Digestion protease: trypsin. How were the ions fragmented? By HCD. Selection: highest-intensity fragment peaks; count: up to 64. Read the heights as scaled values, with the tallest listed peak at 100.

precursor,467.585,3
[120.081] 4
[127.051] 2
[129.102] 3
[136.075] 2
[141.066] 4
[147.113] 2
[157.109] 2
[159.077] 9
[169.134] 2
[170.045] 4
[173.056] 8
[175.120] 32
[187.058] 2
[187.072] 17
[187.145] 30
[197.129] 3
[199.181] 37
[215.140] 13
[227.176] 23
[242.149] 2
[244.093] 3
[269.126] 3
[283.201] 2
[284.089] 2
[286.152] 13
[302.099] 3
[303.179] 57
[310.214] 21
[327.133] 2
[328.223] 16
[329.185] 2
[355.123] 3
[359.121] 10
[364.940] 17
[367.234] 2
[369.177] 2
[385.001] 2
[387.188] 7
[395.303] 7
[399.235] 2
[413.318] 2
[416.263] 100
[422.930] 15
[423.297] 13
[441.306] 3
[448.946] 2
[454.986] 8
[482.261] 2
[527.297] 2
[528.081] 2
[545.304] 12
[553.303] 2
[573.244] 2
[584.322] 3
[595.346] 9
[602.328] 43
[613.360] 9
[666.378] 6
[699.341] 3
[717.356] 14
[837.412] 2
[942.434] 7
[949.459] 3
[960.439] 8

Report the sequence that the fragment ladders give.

The precursor at m/z 467.585, charge 3+, has a neutral mass of 1399.733 Da.

Reading the y ions from the C-terminus, with water plus a proton (19.018) as the start:
y1 175.120: +156.102 = R
y2 303.179: +128.059 = Q
y3 416.263: +113.084 = L/I
y4 545.304: +129.041 = E
y5 602.328: +57.024 = G
y6 717.356: +115.028 = perhaps D
y 960.439: +243.083 = maybe D + Q, or E + N, or G + W; order not shown
Gap between the last y ion and the whole peptide (MH+): 440.30 = a gap, left open

Take a proton (1.007) as the start and read the b series from the N-terminus:
b2 227.176: +226.169 = perhaps L/I + L/I
b3 328.223: +101.047 = T
b4 441.306: +113.083 = L/I
b6 613.360: +172.054 = maybe D + G; order not shown

Given the precursor mass, the b ion at 613.360 and the y ion at 717.356 break bonds that are 71.03 apart: A

What the steps support is <226.169>TL<172.054>A<115.028>GELQR; they leave the rest open. Any L could be I.

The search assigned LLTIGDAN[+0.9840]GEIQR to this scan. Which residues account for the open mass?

226.169 = LL (calculated 226.168)
172.054 = GD (calculated 172.048)
115.028 = N[+0.9840] (calculated 115.027)
Whole peptide: calculated 1399.731 Da, measured 1399.733.

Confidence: 99%
Fragment assignments: 175.120: y1 | 303.179: y2 | 416.263: y3 | 545.304: y4 | 602.328: y5 | 717.356: y6 | 960.439: y9 | 227.176: b2 | 328.223: b3 | 441.306: b4 | 613.360: b6 | 157.109: y1-H2O | 286.152: y2-NH3 | 399.235: y3-NH3 | 527.297: y4-H2O | 584.322: y5-H2O | 699.341: y6-H2O | 942.434: y9-H2O | 310.214: b3-H2O | 423.297: b4-H2O | 595.346: b6-H2O | 666.378: b7-H2O | 199.181: a2 | 159.077: internal DA-CO | 173.056: internal GD | 187.072: internal DA | 187.145: internal LT-CO | 197.129: internal LT-H2O | 215.140: internal LT | 242.149: internal IQ | 244.093: internal GDA | 302.099: internal DAN[+0.9840] | 359.121: internal GDAN[+0.9840] | 387.188: internal TIGD